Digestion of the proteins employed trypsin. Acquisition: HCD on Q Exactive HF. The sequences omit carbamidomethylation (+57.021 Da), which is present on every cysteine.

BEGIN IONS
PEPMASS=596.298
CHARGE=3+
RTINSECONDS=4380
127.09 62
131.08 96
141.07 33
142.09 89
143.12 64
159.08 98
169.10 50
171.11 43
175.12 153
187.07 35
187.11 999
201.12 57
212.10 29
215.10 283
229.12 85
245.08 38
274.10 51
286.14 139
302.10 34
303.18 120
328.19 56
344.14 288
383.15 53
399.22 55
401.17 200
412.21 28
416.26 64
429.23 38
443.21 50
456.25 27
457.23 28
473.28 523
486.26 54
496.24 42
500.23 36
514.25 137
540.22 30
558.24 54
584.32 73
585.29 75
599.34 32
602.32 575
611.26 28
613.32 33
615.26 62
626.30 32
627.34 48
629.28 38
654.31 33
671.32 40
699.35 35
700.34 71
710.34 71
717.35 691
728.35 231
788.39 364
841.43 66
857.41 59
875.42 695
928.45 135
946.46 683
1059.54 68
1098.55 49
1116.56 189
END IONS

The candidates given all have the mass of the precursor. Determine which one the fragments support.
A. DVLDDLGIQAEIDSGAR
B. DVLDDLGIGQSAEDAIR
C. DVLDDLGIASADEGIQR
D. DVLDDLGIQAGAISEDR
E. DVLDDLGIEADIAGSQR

C fits best. Count of matched b and y ions: 12 for A, 11 for B, 18 for C, 11 for D and 12 for E.

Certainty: secure, 99%
Fragment annotation: 175.12 is y1, 303.18 is y2, 416.26 is y3, 473.28 is y4, 602.32 is y5, 717.35 is y6, 788.39 is y7, 875.42 is y8, 946.46 is y9, 1059.54 is y10, 1116.56 is y11, 215.10 is b2, 328.19 is b3, 443.21 is b4, 558.24 is b5, 671.32 is b6, 728.35 is b7, 841.43 is b8, 456.25 is y4-NH3, 584.32 is y5-H2O, 585.29 is y5-NH3, 699.35 is y6-H2O, 857.41 is y8-H2O, 928.45 is y9-H2O, 1098.55 is y11-H2O, 540.22 is b5-H2O, 710.34 is b7-H2O, 187.11 is a2, 131.08 is internal AS-CO, 141.07 is internal AS-H2O, 143.12 is internal LG-CO, 159.08 is internal AS, 171.11 is internal LG, 187.07 is internal AD, 201.12 is internal LD-CO, 229.12 is internal LD, 245.08 is internal DE, 274.10 is internal SAD, 302.10 is internal DEG, 344.14 is internal LDD, 399.22 is internal DLGI, 401.17 is internal DDLG, 457.23 is internal LDDL